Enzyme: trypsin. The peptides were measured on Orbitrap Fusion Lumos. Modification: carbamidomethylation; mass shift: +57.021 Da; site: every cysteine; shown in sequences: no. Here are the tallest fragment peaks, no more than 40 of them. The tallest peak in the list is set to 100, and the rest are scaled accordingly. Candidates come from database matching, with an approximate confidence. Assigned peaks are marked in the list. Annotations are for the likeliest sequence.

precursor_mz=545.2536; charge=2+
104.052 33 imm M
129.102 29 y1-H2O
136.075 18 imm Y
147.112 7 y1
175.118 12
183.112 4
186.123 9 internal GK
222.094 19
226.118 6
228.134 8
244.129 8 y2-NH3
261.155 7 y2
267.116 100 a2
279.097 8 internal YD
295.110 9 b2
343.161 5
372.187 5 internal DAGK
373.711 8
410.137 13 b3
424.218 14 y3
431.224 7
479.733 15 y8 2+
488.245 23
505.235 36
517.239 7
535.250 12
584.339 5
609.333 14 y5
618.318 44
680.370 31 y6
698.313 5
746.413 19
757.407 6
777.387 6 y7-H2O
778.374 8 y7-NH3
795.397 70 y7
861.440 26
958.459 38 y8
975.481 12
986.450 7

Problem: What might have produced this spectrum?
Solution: MYDAGKYNK (almost certain)
Probably co-isolated: INDKLSQDR [z=2] - 175.12 is y1 | 228.13 is b2 | 343.16 is b3 | 505.24 is y4 | 584.34 is b5 | 618.32 is y5 | 746.41 is y6 | 861.44 is y7 | 975.48 is y8